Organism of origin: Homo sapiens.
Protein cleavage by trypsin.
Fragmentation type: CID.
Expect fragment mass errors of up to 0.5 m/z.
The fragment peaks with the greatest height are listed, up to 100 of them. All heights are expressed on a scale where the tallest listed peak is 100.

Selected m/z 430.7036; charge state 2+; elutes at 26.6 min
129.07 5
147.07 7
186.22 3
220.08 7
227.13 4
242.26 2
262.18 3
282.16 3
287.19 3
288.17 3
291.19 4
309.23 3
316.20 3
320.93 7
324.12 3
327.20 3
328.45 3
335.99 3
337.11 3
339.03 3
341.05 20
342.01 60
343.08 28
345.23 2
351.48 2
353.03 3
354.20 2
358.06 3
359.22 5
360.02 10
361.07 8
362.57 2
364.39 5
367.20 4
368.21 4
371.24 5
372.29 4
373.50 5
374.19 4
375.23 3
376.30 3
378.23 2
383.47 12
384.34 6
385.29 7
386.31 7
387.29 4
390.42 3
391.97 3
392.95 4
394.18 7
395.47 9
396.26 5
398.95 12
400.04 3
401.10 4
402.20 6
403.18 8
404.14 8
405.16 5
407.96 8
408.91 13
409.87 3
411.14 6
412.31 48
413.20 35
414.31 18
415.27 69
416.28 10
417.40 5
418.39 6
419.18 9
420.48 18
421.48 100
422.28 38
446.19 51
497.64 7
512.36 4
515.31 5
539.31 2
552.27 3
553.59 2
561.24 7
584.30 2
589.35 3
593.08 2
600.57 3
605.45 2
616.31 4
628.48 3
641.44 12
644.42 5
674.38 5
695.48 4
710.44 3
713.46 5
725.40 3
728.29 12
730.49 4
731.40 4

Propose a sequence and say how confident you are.
VSIDPESN
Confidence: 98%

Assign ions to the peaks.
220.08 = y2; 282.16 = b3-H2O; 415.27 = b4; 416.28 = b4 13C; 421.48 = precursor-H2O++; 446.19 = y4; 512.36 = b5; 561.24 = y5; 641.44 = b6; 674.38 = y6; 728.29 = b7

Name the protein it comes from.
DNA topoisomerase 2-beta (TOP2B, Q02880), residues 128 to 135.

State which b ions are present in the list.
b4, b5, b6 and b7.

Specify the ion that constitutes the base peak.
m/z 421.48 is labelled precursor-H2O++, which refers to the whole peptide after loss of water.

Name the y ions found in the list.
y2, y4, y5 and y6.